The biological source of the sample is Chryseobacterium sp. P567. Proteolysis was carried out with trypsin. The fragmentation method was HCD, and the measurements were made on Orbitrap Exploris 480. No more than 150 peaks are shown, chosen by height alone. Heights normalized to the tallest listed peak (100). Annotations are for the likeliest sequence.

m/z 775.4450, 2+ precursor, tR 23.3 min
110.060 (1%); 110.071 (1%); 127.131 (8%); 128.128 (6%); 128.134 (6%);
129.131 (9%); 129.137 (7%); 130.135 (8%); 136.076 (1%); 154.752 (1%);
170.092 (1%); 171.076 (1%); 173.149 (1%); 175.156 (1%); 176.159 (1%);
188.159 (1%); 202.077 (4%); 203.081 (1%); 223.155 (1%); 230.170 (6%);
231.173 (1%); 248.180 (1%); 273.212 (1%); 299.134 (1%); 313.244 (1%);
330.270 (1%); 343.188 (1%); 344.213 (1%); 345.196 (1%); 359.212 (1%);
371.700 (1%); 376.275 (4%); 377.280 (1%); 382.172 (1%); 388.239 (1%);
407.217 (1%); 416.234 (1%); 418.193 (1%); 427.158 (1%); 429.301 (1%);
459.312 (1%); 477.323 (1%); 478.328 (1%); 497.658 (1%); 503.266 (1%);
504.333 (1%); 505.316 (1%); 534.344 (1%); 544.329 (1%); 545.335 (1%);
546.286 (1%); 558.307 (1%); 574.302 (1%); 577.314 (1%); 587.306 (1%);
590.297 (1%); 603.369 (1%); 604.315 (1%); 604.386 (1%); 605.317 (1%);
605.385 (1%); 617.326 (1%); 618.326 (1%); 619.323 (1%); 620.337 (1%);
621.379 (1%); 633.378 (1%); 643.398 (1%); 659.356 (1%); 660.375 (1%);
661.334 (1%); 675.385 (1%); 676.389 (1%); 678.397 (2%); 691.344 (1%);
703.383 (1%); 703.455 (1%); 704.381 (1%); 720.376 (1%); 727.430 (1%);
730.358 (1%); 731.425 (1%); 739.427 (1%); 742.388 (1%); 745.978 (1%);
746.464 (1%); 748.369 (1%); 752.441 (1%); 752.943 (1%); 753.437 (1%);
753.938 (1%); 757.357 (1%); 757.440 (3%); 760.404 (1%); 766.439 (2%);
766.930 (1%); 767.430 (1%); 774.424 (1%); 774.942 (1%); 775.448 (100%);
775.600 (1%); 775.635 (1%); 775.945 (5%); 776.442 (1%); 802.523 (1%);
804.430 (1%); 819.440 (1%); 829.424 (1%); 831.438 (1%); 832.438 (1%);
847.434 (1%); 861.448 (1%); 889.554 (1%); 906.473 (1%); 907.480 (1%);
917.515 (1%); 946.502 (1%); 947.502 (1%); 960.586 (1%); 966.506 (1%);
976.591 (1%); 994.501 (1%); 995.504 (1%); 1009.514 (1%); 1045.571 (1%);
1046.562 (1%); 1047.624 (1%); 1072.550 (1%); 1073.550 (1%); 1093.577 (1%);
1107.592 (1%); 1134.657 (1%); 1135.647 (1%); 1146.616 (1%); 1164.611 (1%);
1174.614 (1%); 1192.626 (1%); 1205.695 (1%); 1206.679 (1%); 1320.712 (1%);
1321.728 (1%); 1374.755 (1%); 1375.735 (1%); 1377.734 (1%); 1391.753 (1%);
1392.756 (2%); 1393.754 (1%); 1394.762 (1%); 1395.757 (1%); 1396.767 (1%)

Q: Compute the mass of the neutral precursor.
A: That works out to 1548.875 Da: (m/z − 1.00728) × 2.

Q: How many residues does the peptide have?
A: Its length is 11 residues.

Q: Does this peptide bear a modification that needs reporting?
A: Yes: a TMT 6/10/11-plex tag on the N-terminus, deamidation on N1 and a TMT 6/10/11-plex tag on K11.

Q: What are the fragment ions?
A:
mz,ion
127.131,reporter ion
128.128,reporter ion
128.134,reporter ion
129.131,reporter ion
129.137,reporter ion
130.135,reporter ion
230.170,whole tag
231.173,whole tag isotope
345.196,b1+
376.275,y1+
377.280,y1+ isotope
388.239,a2+
416.234,b2+
503.266,b3+
505.316,y2+
574.302,b4+
604.386,y3+
605.385,y3+ isotope
661.334,b5+
703.455,y4+
720.376,a6+
730.358,b6-H2O+
748.369,b6+
766.439,precursor-H2O++
766.930,precursor-NH3++
767.430,precursor-NH3++ isotope
775.448,precursor++
775.945,precursor++ isotope
776.442,precursor++ 2nd isotope
802.523,y5+
819.440,a7+
829.424,b7-H2O+
847.434,b7+
889.554,y6+
946.502,b8+
947.502,b8+ isotope
976.591,y7+
1045.571,b9+
1047.624,y8+
1134.657,y9+
1146.616,a10+
1174.614,b10+
1205.695,y10+

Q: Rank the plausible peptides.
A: (tmt)-N(deam)ASASSVVVEK(tmt)
Assignment confidence: high, 99%

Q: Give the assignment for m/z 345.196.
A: Identity of m/z 345.196: b1+ - the first residue (N), charge 1+.

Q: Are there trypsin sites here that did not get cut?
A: Count: 0.

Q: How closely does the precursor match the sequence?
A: From the calculated m/z, 775.4455, an error of -0.7 ppm follows.

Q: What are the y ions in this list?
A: y1, y2, y3, y4, y5, y6, y7, y8, y9 and y10.